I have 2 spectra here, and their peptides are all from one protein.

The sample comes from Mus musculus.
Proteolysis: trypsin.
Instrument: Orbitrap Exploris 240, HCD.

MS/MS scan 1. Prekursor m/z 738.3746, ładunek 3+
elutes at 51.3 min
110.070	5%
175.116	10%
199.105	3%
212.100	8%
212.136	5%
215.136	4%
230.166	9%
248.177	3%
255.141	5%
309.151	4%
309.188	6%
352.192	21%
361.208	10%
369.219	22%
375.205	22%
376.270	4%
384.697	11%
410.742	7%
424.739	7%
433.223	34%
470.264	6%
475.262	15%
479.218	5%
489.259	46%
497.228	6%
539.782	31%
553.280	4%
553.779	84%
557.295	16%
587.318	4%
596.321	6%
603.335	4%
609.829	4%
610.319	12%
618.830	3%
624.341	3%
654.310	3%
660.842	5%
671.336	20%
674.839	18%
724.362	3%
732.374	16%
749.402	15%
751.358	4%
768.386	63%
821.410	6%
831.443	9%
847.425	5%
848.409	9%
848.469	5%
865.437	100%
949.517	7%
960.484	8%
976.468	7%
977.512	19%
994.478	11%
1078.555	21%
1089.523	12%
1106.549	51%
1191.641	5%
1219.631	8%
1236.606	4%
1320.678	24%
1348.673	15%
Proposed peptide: [TMT6plex]-RSFEVEEIEPPNSTPPR
How sure: very high, 99%
Fragment annotation: [(175.116, "y1"), (199.105, "internal-TP"), (212.100, "internal-PN"), (230.166, "intact tag"), (255.141, "y2-NH3"), (309.151, "internal-PPN"), (352.192, "y3-NH3"), (369.219, "y3"), (375.205, "b4++"), (384.697, "y7++"), (424.739, "b5++"), (433.223, "y8++"), (470.264, "y4"), (489.259, "b6++"), (497.228, "internal-PPNST"), (553.779, "b7++"), (557.295, "y5"), (603.335, "b3-NH3"), (610.319, "b8++"), (654.310, "y6-NH3"), (671.336, "y6"), (674.839, "b9++"), (732.374, "p-H2O+++"), (749.402, "b4"), (751.358, "y7-NH3"), (768.386, "y7"), (831.443, "b5-NH3"), (847.425, "y8-H2O"), (848.409, "y8-NH3"), (848.469, "b5"), (865.437, "y8"), (949.517, "a6"), (960.484, "b6-NH3"), (976.468, "y9-H2O"), (977.512, "b6"), (994.478, "y9"), (1078.555, "a7"), (1089.523, "b7-NH3"), (1106.549, "b7"), (1191.641, "a8"), (1219.631, "b8"), (1236.606, "y11"), (1320.678, "a9"), (1348.673, "b9")]

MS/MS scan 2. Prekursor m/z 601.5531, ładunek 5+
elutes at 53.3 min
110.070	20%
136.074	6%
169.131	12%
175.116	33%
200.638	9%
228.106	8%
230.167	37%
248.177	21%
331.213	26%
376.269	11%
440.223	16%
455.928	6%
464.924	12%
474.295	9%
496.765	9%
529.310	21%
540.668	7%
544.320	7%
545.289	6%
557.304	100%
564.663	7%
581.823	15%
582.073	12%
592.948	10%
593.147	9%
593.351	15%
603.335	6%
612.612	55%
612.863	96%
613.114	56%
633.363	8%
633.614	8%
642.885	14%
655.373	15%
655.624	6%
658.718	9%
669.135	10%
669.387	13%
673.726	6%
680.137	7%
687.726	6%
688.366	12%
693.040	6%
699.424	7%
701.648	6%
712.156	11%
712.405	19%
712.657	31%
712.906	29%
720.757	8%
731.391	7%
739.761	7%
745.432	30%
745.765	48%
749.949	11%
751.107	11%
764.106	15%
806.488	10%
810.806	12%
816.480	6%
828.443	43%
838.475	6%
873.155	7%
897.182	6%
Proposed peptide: [TMT6plex]-TPEPVPRRTEITIVK[TMT6plex]PQESVLR
How sure: very high, 99%
Fragment annotation: [(175.116, "y1"), (230.167, "intact tag"), (331.213, "b1"), (464.924, "b10+++"), (474.295, "y4"), (529.310, "a3"), (557.304, "b3"), (593.351, "y8++"), (603.335, "y5"), (642.885, "y9++"), (688.366, "b10-NH3++"), (699.424, "y10++"), (712.405, "internal-K[TMT6plex]PQE"), (731.391, "y6"), (749.949, "y11++"), (751.107, "y17+++"), (806.488, "y12++"), (816.480, "y19+++"), (828.443, "y7"), (873.155, "b19+++")]

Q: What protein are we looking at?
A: Septin-9 (Septin9, Q80UG5).

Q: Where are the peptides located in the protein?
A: RSFEVEEIEPPNSTPPR (29-45), TPEPVPRRTEITIVKPQESVLR (143-164).

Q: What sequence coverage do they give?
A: 39 of 583 residues; coverage 7%.